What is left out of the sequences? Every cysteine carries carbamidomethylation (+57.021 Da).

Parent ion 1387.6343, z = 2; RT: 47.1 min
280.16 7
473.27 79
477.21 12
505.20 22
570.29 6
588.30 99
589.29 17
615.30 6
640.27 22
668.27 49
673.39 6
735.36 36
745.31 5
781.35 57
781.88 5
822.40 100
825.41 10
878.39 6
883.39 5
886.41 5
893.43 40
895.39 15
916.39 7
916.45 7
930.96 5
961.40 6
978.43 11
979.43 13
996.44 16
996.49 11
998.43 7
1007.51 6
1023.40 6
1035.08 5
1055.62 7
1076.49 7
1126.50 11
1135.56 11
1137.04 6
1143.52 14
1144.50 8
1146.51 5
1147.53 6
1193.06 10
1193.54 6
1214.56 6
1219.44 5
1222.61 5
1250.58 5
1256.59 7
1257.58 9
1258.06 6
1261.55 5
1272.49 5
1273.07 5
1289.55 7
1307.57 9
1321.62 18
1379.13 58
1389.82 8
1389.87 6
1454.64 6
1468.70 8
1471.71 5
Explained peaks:
y5: 473.27
y6: 588.30
y7: 735.36
y8: 822.40
y9: 893.43
y11: 1135.56
y12: 1250.58
y13: 1321.62
y14: 1468.70
y22²⁺: 1256.59
b4: 505.20
b5: 668.27
b6: 781.35
b7: 895.39
b8: 996.44
y6-H2O: 570.29
b8-H2O: 978.43
b10-NH3: 1289.55
a4: 477.21
a5: 640.27
precursor-NH3²⁺: 1379.13
b8-H2O+i: 979.43
Candidate: DFQNYLNTFYFADELASFDPATGK (99%)
Modified residues: none
Formula: C129H176N28O41
Precursor error: -0.3 ppm
Share of listed intensity explained: 70%
Bonds covered: 15 of 23
Precursor neutral mass: 2773.254 Da

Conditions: The biological material was derived from Flavobacterium sp. F52. Sample conditions: strain: DSM2064 (UW101); material: whole cells; medium: minimal A medium with xyloglucan. The protease here was trypsin. Spectra were acquired on Orbitrap Fusion.